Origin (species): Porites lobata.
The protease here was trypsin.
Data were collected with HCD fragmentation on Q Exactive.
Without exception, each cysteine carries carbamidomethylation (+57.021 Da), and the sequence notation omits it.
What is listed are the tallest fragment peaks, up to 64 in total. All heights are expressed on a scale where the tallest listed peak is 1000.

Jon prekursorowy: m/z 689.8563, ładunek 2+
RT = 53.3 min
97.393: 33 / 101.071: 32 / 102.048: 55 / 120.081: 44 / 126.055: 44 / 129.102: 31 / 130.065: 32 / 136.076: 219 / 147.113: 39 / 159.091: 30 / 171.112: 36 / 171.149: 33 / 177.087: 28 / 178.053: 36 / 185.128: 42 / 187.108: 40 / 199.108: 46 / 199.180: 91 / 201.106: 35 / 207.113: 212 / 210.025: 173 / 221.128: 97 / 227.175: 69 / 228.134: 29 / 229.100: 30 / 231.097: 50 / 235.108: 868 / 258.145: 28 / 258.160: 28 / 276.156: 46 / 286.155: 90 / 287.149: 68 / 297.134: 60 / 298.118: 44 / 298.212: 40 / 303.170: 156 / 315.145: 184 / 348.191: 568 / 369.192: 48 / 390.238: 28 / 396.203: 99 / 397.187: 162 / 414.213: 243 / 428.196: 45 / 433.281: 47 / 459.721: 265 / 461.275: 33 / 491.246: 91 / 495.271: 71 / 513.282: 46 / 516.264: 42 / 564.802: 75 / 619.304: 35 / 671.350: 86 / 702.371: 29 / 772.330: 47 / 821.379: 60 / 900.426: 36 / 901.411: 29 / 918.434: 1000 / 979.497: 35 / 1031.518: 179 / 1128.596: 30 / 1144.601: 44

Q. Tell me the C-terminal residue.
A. K, lysine.

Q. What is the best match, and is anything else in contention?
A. YAILPMAQSQEK
How sure: 0.99

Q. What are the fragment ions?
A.
101.07 Imm-Q
129.10 y1-18
136.08 Imm-Y
147.11 y1
185.13 internal-AI
199.18 internal-IL-28
201.11 internal-PM-28
207.11 a2
227.18 internal-IL
229.10 internal-PM
235.11 b2
258.15 y2-18
276.16 y2
298.21 internal-AIL
348.19 b3
428.20 internal-PMAQ
433.28 a4
459.72 y8^2+
461.28 b4
491.25 y4
516.26 y9^2+
619.30 y5
821.38 y7
900.43 y8-18
901.41 y8-17
918.43 y8
1031.52 y9
1144.60 y10

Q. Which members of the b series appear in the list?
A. b2, b3 and b4.